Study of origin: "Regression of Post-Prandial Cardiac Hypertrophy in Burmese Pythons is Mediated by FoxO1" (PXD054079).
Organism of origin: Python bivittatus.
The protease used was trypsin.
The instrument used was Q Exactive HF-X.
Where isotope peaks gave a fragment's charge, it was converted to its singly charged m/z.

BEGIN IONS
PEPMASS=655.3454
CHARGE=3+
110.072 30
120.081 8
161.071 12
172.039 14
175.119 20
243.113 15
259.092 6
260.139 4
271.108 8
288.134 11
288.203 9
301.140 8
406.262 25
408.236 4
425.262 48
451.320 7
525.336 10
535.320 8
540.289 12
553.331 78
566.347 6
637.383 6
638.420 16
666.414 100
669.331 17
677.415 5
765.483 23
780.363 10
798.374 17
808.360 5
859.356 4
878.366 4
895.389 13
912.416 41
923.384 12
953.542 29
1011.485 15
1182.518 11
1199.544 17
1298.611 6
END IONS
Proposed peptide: [TMTpro]-TFLVWINEEDHTR
Confidence in the match: 0.90
Chemical formula: C83[13C]7H135N21[15N]2O26
Calculated monoisotopic mass: 1963.0124 Da
Error: +1.0 ppm
Explained intensity: 51%
Organism: Python bivittatus
Precursor neutral mass: 1963.014 Da
Matched peaks: imm H 110.072 | imm F 120.081 | y1 175.119 | EE internal 259.092 | b1 406.262 | a2 525.336 | b2-H2O 535.320 | b2 553.331 | a3 638.420 | b3 666.414 | b4 765.483 | y9-NH3 1182.518 | y9 1199.544 | y10 1298.611